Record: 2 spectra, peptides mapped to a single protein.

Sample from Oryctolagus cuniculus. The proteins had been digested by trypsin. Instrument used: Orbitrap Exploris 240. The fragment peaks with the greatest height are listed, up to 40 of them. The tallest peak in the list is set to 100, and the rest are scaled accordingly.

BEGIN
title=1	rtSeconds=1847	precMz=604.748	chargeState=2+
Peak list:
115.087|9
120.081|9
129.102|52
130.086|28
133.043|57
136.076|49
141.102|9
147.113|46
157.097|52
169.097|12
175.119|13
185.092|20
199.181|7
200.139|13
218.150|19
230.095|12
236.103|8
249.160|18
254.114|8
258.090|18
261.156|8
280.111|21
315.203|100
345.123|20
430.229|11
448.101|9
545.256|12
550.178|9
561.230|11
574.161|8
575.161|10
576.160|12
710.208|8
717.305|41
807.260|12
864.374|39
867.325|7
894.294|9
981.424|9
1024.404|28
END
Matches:
#1 SPC[Carbamidomethyl]FGDDDPAK (0.99)
What each peak is: 315.203 -> y3; 133.043 -> immonium C(cam); 129.102 -> y1-H2O; 157.097 -> a2; 147.113 -> y1; 717.305 -> y7; 864.374 -> y8; 130.086 -> y1-NH3; 1024.404 -> y9; 185.092 -> b2; 345.123 -> b3; 218.150 -> y2; 258.090 -> int(PC[Carbamidomethyl]); 200.139 -> y2-H2O; 230.095 -> int(PC[Carbamidomethyl]-CO); 545.256 -> y5; 169.097 -> int(PA); 561.230 -> y10(2+); 430.229 -> y4; 120.081 -> immonium F; 141.102 -> int(PA-CO); 894.294 -> b8

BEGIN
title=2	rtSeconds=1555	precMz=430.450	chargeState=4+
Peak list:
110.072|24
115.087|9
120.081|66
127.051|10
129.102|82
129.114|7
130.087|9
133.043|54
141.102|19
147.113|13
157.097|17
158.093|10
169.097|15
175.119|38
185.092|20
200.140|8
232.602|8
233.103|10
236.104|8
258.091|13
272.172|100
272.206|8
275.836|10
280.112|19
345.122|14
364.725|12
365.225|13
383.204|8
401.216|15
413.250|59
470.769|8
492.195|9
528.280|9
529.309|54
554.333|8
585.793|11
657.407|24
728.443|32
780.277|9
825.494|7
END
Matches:
#1 SPC[Carbamidomethyl]FGDDDPAKKEPR (0.99)
What each peak is: 272.172 -> y2; 120.081 -> immonium F; 413.250 -> y7(2+); 133.043 -> immonium C(cam); 529.309 -> y4; 175.119 -> y1; 728.443 -> y6; 657.407 -> y5; 185.092 -> b2; 141.102 -> int(PA-CO); 157.097 -> a2; 169.097 -> int(PA); 401.216 -> y3; 345.122 -> b3; 258.091 -> int(PC[Carbamidomethyl]); 364.725 -> y6(2+); 585.793 -> y10(2+); 275.836 -> y7(3+); 158.093 -> y1-NH3; 492.195 -> b4; 528.280 -> y9(2+); 200.140 -> int(AK); 554.333 -> int(PAKKE); 470.769 -> y8(2+); 383.204 -> y3-H2O; 129.114 -> immonium R; 825.494 -> y7

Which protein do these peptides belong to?
Secernin 1 (SCRN1, A0A5F9CBZ6).

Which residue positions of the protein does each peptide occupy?
SPCFGDDDPAK (322-332), SPCFGDDDPAKKEPR (322-336).

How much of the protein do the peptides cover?
15 of the 414 residues, or 4%.